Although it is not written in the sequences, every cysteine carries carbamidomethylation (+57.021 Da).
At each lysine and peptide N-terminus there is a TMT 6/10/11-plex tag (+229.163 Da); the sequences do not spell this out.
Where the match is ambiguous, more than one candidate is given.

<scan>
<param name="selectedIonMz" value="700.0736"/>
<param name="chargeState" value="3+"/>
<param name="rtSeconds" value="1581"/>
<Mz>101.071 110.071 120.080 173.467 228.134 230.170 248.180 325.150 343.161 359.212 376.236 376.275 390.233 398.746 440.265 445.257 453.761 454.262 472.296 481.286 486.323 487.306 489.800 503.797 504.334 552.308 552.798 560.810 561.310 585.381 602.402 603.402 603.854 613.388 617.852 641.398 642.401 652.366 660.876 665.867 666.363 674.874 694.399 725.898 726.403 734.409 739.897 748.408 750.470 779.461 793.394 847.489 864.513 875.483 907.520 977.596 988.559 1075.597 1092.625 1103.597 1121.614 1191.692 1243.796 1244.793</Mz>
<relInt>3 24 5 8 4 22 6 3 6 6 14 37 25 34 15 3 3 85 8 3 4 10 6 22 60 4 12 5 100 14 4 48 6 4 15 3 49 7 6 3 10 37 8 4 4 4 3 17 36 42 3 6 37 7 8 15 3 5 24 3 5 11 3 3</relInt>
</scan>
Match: ELLGHQVDLNFVQK, 0.99
Modifications: only the fixed ones; Molecular formula: C90[13C]8H158N22[15N]2O26; Precursor neutral mass: 2097.199 Da; Order taken from the database: none
Annotation:
b8++ 561.310
b6++ 454.262
y2 504.334
b4 642.401
y3 603.402
b5 779.461
y1 376.275
b10++ 674.874
y5 864.513
y4 750.470
b5++ 390.233
imm(H) 110.071
y7 1092.625
tag ion 230.170
b7++ 503.797
b11++ 748.408
b9++ 617.852
y6 977.596
b3 585.381
b8-NH3++ 552.798
y8 1191.692
y2-NH3 487.306
b10-NH3++ 666.363
parent-NH3+++ 694.399
b2 472.296
b6 907.520
y5-NH3 847.489
int(QVD) 343.161
b1 359.212
b8 1121.614
y7-NH3 1075.597
imm(F) 120.080
b8-H2O++ 552.308
y2-H2O 486.323
int(QV) 228.134
imm(Q) 101.071
b10-H2O++ 665.867
b11-NH3++ 739.897
b6-H2O++ 445.257
b8-H2O 1103.597

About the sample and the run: The sample material stems from Thermochaetoides thermophila. Conditions of this sample: strain: CGMCC 3.17990; material: mycelium; medium: CCM medium; time: 3 days growth; temperature: 30, 50 and 55 °C mixed in one TMT set; fraction: 10. Proteolytic enzyme: trypsin. The measurements used Q Exactive Plus as the mass spectrometer and HCD for fragmentation.